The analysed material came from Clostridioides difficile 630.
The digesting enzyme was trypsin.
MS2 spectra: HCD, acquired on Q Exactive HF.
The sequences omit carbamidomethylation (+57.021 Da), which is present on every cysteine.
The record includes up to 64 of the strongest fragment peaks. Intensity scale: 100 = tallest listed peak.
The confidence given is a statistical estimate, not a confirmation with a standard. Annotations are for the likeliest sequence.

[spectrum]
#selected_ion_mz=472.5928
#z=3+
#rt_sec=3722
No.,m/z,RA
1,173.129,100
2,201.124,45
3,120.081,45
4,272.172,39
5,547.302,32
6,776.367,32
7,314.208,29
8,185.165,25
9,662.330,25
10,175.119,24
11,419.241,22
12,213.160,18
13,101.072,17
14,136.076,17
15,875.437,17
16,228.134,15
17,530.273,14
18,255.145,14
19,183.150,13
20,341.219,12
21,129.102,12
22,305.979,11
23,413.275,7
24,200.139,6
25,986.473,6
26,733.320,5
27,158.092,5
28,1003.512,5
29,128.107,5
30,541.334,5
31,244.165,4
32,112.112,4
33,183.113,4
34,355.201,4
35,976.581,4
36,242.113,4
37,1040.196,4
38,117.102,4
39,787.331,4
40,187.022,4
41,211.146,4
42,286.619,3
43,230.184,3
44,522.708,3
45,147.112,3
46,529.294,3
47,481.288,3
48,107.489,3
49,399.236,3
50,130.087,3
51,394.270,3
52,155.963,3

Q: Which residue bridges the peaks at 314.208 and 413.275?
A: The spacing of 99.067 matches valine (V), whose residue mass is 99.068.

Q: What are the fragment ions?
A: 101.072 immonium Q | 120.081 immonium F | 158.092 y1-17 | 173.129 a2 | 175.119 y1 | 183.113 b2-18 | 185.165 internal-VI-28 | 200.139 internal-VQ-28 | 201.124 b2 | 213.160 internal-VI | 228.134 internal-VQ | 255.145 y2-17 | 272.172 y2 | 314.208 b3 | 341.219 internal-IVQ | 413.275 b4 | 419.241 y3 | 530.273 y4-17 | 541.334 b5 | 547.302 y4 | 662.330 y5 | 776.367 y6 | 875.437 y7 | 986.473 y8-17 | 1003.512 y8

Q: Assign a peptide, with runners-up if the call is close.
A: TVIVQVNDQFPR
Est. probability: 99%